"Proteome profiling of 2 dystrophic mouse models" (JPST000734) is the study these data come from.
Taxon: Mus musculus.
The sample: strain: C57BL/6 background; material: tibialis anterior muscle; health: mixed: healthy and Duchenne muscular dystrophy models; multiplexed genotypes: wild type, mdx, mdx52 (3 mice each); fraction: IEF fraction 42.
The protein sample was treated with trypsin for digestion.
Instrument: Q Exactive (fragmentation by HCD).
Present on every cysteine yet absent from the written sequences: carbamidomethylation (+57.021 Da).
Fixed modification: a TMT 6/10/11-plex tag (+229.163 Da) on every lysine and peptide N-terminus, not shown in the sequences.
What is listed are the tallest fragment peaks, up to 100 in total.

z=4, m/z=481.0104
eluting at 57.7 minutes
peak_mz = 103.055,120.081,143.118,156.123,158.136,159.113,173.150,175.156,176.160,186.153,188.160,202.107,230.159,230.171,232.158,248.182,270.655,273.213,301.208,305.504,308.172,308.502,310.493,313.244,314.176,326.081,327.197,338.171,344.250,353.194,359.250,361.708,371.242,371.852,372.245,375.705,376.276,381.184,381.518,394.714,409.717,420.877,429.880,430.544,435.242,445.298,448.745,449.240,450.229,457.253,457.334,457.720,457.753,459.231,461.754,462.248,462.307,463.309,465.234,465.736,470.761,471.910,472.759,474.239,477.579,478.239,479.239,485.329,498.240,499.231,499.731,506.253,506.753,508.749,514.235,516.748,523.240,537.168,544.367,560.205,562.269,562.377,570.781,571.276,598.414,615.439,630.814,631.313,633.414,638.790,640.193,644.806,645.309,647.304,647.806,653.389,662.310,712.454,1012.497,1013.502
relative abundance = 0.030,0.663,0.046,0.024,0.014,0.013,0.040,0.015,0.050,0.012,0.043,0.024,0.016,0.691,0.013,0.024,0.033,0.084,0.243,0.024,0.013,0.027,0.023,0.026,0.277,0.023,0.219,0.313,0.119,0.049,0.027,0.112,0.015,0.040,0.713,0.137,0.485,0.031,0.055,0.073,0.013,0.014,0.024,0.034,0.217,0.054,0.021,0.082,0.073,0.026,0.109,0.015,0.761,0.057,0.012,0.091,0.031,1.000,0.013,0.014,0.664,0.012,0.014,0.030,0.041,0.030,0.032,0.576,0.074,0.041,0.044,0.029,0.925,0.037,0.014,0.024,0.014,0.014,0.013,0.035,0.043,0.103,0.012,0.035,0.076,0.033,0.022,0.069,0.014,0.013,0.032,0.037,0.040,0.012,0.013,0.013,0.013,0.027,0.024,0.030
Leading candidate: AALLNFDEFAVSK + a calcium ion in place of two protons (+37.947 Da) (site open)
Conf.: 90%
Protein match: FH1/FH2 domain-containing protein 1 (Fhod1, Q6P9Q4)
Species: Mus musculus
Observed mass: 1920.012 Da
Ions assigned: 120.08: imm(F); 230.17: intact tag; 232.16: y(2) 2+; 273.21: a(1); 301.21: b(1); 344.25: a(2); 359.25: y(1)-NH3; 372.25: b(2); 376.28: y(1); 445.30: y(2)-H2O; 457.33: a(3); 463.31: y(2); 485.33: b(3); 523.24: y(7)-NH3 2+; 544.37: y(3)-H2O; 562.38: y(3); 598.41: b(4); 633.41: y(4); 662.31: y(9) 2+; 712.45: b(5); 1012.50: b(7); 1013.50: b(7) iso1